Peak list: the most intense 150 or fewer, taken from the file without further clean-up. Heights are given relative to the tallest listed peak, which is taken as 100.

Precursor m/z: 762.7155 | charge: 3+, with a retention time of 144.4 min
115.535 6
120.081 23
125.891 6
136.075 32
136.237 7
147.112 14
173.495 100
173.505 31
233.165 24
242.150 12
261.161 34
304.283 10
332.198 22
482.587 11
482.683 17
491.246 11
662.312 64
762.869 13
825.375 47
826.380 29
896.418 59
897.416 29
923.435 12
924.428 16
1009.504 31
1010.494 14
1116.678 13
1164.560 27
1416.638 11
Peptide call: FLAITTDC[+58.0055]LQLLAYGNQESK, probable, 85% / FLAITTDC[+58.0055]LQILAYGNQESK, unlikely, 10%
Leucine and isoleucine cannot be told apart here.
Chemical formula: C101H160N24O34S
Explained intensity: 65%
Neutral mass: 2285.125 Da
Matched peaks under the best match: 120.081 [immonium F] | 136.075 [immonium Y] | 147.112 [y1] | 233.165 [a2] | 242.150 [int(LQ)] | 261.161 [b2] | 332.198 [b3] | 491.246 [y4] | 662.312 [y6] | 825.375 [y7] | 826.380 [y7 isotope] | 896.418 [y8] | 897.416 [y8 isotope] | 923.435 [b8] | 1009.504 [y9] | 1164.560 [b10]

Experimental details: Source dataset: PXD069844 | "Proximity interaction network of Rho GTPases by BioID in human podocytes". The origin of the sample is Homo sapiens. Sample conditions: material: immortalized podocytes, streptavidin pulldown. Cleavage enzyme: trypsin. MS instrument: Orbitrap Fusion.